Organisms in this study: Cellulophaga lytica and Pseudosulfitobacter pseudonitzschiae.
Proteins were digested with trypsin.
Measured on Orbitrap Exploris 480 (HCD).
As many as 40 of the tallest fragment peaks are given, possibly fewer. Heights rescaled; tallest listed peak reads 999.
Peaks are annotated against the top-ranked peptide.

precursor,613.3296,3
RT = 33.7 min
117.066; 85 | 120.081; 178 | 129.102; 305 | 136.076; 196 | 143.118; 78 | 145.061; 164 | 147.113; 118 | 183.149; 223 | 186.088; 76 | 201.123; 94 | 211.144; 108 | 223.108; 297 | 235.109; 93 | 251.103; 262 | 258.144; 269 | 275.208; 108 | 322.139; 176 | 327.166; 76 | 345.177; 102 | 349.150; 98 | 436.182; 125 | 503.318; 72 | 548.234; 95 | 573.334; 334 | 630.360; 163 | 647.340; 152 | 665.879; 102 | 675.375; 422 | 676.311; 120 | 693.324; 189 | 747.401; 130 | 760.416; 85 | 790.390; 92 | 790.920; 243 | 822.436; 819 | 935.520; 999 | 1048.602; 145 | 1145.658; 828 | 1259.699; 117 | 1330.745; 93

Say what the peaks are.
147.113 (y1+ +K); 275.208 (y2+ +K); 503.318 (y4+ +DI); 675.375 (y6+ +GD); 822.436 (y7+ +F); 935.520 (y8+ +L); 1048.602 (y9+ +I); 1145.658 (y10+ +P); 573.334 (y10++); 1259.699 (y11+ +N); 630.360 (y11++); 1330.745 (y12+ +A); 665.879 (y12++); 747.401 (y13++ +Y); 790.920 (y14++ +S); 145.061 (b2+ +SG); 258.144 (b3+ +L); 345.177 (b4+ +S); 693.324 (b7+ +YAN); 129.102 (y1-H2O+); 327.166 (b4-H2O+); 117.066 (a2+); 183.149 (PI-CO internal); 186.088 (AN internal); 201.123 (LS internal); 211.144 (PI internal); 223.108 (SY-CO internal); 235.109 (YA internal); 251.103 (SY internal); 322.139 (SYA internal); 349.150 (YAN internal); 436.182 (SYAN internal); 120.081 (immonium F); 136.076 (immonium Y)

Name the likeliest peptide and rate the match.
SGLSYANPILFGDDIKK
Posterior probability: 99%

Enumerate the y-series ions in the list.
y1, y2, y4, y6, y7, y8, y9, y10, y11, y12, y13 and y14.

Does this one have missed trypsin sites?
Missed cleavage count: 1; located after K16.